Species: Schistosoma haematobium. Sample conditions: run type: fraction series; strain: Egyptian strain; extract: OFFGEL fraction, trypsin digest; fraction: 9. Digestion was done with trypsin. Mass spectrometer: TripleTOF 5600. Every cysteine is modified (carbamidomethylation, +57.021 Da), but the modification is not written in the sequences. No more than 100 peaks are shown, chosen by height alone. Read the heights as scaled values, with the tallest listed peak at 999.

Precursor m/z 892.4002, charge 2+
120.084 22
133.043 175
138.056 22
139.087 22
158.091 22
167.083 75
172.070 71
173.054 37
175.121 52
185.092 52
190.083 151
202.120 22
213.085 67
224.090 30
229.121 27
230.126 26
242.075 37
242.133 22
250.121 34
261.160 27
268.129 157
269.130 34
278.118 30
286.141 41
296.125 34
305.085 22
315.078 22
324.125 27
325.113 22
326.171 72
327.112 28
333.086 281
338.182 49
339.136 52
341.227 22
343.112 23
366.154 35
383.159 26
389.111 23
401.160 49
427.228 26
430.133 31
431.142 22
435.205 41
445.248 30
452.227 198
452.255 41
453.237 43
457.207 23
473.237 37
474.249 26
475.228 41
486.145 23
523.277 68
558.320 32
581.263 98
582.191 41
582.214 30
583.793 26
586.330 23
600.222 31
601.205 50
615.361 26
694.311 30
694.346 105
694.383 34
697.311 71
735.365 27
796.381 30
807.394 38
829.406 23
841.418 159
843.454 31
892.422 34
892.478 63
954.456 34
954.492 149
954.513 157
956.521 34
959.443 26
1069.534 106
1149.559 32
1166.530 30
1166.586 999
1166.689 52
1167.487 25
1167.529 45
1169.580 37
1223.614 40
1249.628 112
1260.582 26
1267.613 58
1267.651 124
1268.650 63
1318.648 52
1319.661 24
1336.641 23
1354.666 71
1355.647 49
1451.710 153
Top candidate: DGCPSTPDLFLENYR
How sure: firm, 99%
Not ruled out: none found
Formula: C77H114N20O27S
Calculated monoisotopic mass: 1782.7883 Da
Share of listed intensity explained: 58%
Bonds covered: 13 of 14
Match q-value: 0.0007
Fragment annotation: 120.084 -> imm F, 133.043 -> imm C(cam), 158.091 -> y1-NH3, 167.083 -> int PS-H2O, 173.054 -> b2, 175.121 -> y1, 185.092 -> int PS, 213.085 -> int PD, 261.160 -> int LF, 268.129 -> int PST-H2O, 269.130 -> int PST-H2O isotope, 286.141 -> int PST, 305.085 -> a3, 315.078 -> b3-H2O, 326.171 -> int PDL, 333.086 -> b3, 338.182 -> y2, 430.133 -> b4, 435.205 -> y3-NH3, 452.227 -> y3, 473.237 -> int PDLF, 581.263 -> y4, 583.793 -> y9^2+, 694.346 -> y5, 841.418 -> y6, 954.513 -> y7, 1069.534 -> y8, 1149.559 -> y9-NH3, 1166.586 -> y9, 1249.628 -> y10-H2O, 1267.613 -> y10, 1336.641 -> y11-H2O, 1354.666 -> y11, 1451.710 -> y12